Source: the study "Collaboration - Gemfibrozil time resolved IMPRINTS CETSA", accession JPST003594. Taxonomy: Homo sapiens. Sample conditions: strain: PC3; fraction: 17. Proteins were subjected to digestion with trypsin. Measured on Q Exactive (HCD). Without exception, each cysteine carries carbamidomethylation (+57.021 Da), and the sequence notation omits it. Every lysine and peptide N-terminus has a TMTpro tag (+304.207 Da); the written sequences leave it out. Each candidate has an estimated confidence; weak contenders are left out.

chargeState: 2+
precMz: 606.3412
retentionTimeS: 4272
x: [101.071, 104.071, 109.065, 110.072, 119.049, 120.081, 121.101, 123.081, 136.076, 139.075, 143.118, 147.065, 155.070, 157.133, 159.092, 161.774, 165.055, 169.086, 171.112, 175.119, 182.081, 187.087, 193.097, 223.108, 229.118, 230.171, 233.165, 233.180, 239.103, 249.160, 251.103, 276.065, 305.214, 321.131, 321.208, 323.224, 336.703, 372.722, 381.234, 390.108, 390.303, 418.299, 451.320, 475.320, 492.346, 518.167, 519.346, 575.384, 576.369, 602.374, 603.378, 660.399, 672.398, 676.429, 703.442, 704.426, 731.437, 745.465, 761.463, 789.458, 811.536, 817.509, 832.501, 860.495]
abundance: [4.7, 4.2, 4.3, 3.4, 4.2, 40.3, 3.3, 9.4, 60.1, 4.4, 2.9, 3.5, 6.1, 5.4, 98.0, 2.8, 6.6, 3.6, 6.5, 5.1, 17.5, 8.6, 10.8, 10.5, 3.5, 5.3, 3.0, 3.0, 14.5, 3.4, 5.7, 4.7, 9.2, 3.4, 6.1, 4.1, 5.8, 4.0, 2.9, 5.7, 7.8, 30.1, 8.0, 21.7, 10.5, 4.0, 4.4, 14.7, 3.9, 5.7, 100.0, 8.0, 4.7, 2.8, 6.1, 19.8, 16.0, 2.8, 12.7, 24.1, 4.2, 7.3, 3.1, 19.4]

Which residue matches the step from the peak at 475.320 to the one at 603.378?
Peak-to-peak difference 128.058; matches glutamine (Q), residue mass 128.059.

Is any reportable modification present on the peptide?
None to report.

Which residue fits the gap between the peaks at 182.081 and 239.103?
The residue matching the gap of 57.022 is glycine (G), residue mass 57.021.

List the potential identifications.
LGQWAIGY
Estimated probability: 99%
Next best: -

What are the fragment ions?
101.071 [imm Q], 136.076 [imm Y], 143.118 [internal IG-CO], 159.092 [imm W], 171.112 [internal IG], 182.081 [y1], 239.103 [y2], 305.214 [intact tag], 390.303 [a1], 418.299 [b1], 475.320 [b2], 575.384 [a3], 603.378 [b3], 761.463 [a4], 789.458 [b4], 832.501 [a5], 860.495 [b5]

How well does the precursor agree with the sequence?
With a calculated m/z of 606.3408, the error comes to +0.6 ppm.